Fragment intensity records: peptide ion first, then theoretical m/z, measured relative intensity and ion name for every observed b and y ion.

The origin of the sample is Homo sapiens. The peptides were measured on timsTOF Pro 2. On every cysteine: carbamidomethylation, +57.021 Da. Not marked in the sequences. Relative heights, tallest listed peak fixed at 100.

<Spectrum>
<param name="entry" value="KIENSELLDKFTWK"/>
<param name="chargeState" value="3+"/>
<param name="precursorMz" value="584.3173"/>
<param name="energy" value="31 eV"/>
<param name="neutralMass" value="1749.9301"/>
<MZ>333.192 351.177 355.205 371.229 434.240 485.272 525.803 572.304 581.308 701.346 709.403 709.880 755.383 811.925 814.430 824.430 927.515 937.514 1042.542 1050.598</MZ>
<rel>56 69 28 73 21 36 60 43 41 37 40 52 100 26 59 46 40 22 28 34</rel>
<annotation>"y2" "b6²⁺" "y5²⁺" "b3" "y3" "b4" "y8²⁺" "b5" "y4" "b6" "y5" "b12²⁺" "y12²⁺" "y13²⁺" "b7" "y6" "b8" "y7" "b9" "y8"</annotation>
</Spectrum>

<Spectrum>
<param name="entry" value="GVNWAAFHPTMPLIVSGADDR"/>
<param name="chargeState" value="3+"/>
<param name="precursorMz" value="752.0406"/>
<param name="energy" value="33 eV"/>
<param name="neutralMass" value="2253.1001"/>
<MZ>271.140 290.146 360.170 457.219 476.210 521.780 528.257 533.231 599.294 606.785 620.263 655.311 686.350 711.853 719.332 746.362 754.880 768.395 817.929 832.416 861.445 863.933 883.421 899.451 945.500 992.491 1042.553 1049.512 1212.562 1371.694</MZ>
<rel>27 15 33 24 23 25 16 48 15 27 100 32 16 35 36 19 36 12 24 22 18 37 23 22 18 25 14 21 15 16</rel>
<annotation>"b3" "y2" "y7²⁺" "b4" "y4" "y10²⁺" "b5" "y5" "b6" "b11²⁺" "y6" "b12²⁺" "y13²⁺" "b13²⁺" "y7" "b7" "y14²⁺" "b14²⁺" "b15²⁺" "y8" "b16²⁺" "y16²⁺" "b8" "y17²⁺" "y9" "y18²⁺" "y10" "y19²⁺" "b11" "y13"</annotation>
</Spectrum>

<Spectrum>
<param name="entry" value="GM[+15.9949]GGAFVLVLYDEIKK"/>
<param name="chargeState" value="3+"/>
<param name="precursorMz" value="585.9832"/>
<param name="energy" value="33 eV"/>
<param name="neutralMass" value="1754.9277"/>
<MZ>262.086 275.208 319.107 388.292 390.144 454.758 517.334 537.213 560.834 610.368 632.361 636.281 776.443 795.425 848.433 908.509 1007.577 1219.730</MZ>
<rel>56 57 78 64 64 77 61 84 76 18 66 81 100 60 24 52 64 28</rel>
<annotation>"b3" "y2" "b4" "y3" "b5" "y7²⁺" "y4" "b6" "y9²⁺" "y10²⁺" "y5" "b7" "y14²⁺" "y6" "b9" "y7" "y8" "y10"</annotation>
</Spectrum>

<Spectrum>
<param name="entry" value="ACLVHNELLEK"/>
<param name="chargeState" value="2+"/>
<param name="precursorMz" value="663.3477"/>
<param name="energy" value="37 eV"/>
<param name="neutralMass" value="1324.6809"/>
<MZ>232.075 345.159 444.228 502.324 581.286 695.329 745.409 824.372 882.468 937.456 981.536 1050.540</MZ>
<rel>51 15 31 45 57 51 42 34 100 61 40 28</rel>
<annotation>"b2" "b3" "b4" "y4" "b5" "b6" "y6" "b7" "y7" "b8" "y8" "b9"</annotation>
</Spectrum>

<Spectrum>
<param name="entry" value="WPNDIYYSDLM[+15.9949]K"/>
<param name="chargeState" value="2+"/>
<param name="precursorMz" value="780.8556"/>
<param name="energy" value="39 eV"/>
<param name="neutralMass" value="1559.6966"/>
<MZ>284.139 398.182 407.232 513.209 609.291 626.293 772.355 789.357 935.418 1154.479 1163.529 1277.572 1374.625</MZ>
<rel>100 70 58 45 68 77 27 61 42 60 39 56 19</rel>
<annotation>"b2" "b3" "y3" "b4" "y5" "b5" "y6" "b6" "y7" "b9" "y9" "y10" "y11"</annotation>
</Spectrum>

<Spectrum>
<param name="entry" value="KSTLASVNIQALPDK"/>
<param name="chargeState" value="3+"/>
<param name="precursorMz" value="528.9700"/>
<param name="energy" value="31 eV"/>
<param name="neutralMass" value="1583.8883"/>
<MZ>262.140 317.182 359.193 430.266 472.277 501.303 543.314 557.317 578.322 588.335 671.372 687.404 728.904 784.456 801.446 898.499 914.531 1042.589</MZ>
<rel>55 40 69 31 42 12 61 45 33 55 100 74 52 38 40 15 29 26</rel>
<annotation>"y2" "b3" "y3" "b4" "y4" "b5" "y5" "b11²⁺" "y11²⁺" "b6" "y6" "b7" "y14²⁺" "y7" "b8" "y8" "b9" "b10"</annotation>
</Spectrum>

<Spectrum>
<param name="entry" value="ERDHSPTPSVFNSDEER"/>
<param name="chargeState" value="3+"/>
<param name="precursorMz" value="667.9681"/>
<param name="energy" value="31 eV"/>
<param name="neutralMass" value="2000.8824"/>
<MZ>304.162 412.188 553.765 590.267 625.269 749.306 823.369 896.374 1007.454 1106.522 1179.528</MZ>
<rel>64 100 73 97 41 32 76 76 77 40 31</rel>
<annotation>"y2" "b7²⁺" "b10²⁺" "y10²⁺" "b5" "y6" "b7" "y7" "b9" "b10" "y10"</annotation>
</Spectrum>

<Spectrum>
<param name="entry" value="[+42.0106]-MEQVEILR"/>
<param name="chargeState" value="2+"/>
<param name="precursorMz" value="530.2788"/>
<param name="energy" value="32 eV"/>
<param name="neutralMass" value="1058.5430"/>
<MZ>288.203 401.287 431.159 530.228 530.330 629.398 757.457 886.499</MZ>
<rel>71 50 38 38 78 100 48 37</rel>
<annotation>"y2" "y3" "b3" "b4" "y4" "y5" "y6" "y7"</annotation>
</Spectrum>